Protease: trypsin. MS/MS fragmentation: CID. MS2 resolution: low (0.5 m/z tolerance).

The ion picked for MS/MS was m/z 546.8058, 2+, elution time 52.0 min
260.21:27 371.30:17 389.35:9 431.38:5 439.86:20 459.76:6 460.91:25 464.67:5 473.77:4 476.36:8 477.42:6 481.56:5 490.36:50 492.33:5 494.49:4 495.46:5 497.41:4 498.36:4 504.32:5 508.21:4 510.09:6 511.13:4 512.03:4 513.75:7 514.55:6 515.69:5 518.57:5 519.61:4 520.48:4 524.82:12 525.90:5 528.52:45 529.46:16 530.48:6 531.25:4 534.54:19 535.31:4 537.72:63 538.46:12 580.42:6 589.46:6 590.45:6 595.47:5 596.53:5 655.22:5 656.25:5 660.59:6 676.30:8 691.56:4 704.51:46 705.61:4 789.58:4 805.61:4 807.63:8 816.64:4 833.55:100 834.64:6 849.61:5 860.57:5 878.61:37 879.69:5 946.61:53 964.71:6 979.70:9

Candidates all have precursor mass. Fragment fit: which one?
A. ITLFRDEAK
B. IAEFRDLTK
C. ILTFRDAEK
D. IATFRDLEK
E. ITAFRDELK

E, sequence ITAFRDELK.

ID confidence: 99%
Fragment assignments: y2 = 260.21, y3-H2O = 371.30, y3 = 389.35, y7++ = 439.86, y8++ = 490.36, y4 = 504.32, prec-H2O++ = 537.72, b5 = 589.46, b6 = 704.51, b6 13C = 705.61, y6-H2O = 789.58, y6 = 807.63, b7 = 833.55, b7 13C = 834.64, y7-H2O = 860.57, y7 = 878.61, y7 13C = 879.69, b8 = 946.61, y8 = 979.70